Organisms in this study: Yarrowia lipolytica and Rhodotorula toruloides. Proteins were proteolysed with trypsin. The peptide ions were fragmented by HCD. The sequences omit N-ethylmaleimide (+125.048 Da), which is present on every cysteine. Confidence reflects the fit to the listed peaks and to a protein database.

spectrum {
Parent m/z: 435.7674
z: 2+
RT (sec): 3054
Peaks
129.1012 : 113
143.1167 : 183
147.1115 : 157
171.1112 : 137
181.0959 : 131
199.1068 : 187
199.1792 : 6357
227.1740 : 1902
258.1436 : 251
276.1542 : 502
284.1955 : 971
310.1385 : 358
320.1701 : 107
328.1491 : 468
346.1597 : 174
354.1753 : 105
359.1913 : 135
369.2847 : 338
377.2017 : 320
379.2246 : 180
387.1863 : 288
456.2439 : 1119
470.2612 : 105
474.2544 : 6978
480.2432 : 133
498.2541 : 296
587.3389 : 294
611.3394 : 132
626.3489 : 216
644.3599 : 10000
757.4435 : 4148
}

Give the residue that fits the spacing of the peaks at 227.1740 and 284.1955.
Spacing 57.0215 -> glycine (G), residue mass 57.0215.

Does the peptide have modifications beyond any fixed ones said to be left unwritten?
No modification to report.

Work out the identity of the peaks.
147.1115  y_1 +K
276.1542  y_2 +E
377.2017  y_3 +T
474.2544  y_4 +P
587.3389  y_5 +I
644.3599  y_6 +G
757.4435  y_7 +L
379.2246  y_7(2+)
227.1740  b_2 +IL
284.1955  b_3 +G
129.1012  y_1-18
258.1436  y_2-18
359.1913  y_3-18
456.2439  y_4-18
626.3489  y_6-18
199.1792  a_2
143.1167  int(LG-28)
171.1112  int(LG)
181.0959  int(PT-18)
199.1068  int(PT)
310.1385  int(PTE-18)
328.1491  int(PTE)

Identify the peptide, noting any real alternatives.
- ILGIPTEK - secure, 99%

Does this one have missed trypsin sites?
No missed sites.

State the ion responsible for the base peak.
mz=644.3599; ion=y_6; description=the last 6 residues (GIPTEK), charge 1+